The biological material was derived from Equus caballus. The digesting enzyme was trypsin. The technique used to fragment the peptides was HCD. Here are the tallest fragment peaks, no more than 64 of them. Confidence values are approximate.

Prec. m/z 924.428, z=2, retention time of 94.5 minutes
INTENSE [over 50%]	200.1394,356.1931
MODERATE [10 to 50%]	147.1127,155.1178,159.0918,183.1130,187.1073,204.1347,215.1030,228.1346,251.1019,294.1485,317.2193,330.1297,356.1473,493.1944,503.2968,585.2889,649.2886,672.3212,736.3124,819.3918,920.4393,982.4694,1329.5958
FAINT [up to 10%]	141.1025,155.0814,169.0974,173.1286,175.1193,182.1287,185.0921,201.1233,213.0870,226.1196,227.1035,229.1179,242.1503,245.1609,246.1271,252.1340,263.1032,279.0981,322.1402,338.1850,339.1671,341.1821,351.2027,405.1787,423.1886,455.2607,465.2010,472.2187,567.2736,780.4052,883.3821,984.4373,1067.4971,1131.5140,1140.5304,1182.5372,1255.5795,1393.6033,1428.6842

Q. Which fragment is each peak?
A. y1 147.1127, a2 200.1394, b2 228.1346, y2 294.1485, b3-H2O 338.1850, b3-NH3 339.1671, internal PEE 356.1473, b3 356.1931, y3-H2O 405.1787, y3 423.1886, b4 455.2607, y5-CH4SO 585.2889, y5 649.2886, y6-CH4SO 672.3212, y6 736.3124, y7-CH4SO 819.3918, y7 883.3821, y8-CH4SO 920.4393, y8 984.4373, y9 1131.5140, b10-NH3 1182.5372, y11-CH4SO 1329.5958, y11 1393.6033

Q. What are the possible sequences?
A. NIQVFDFTFSPEEM[+15.9949]K, confident, 99%

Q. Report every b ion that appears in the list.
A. b2, b3 and b4.

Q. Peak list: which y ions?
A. y1, y2, y3, y5, y6, y7, y8, y9 and y11.

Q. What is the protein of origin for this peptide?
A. Aldo-keto reductase family 1 member A1 (AKR1A1, K9K2L1), residues 272 to 286; it is shared, with other genes numbering 1.

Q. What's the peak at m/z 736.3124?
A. At m/z 736.3124 the ion is y6, which denotes the last 6 residues (SPEEMK), charge 1+.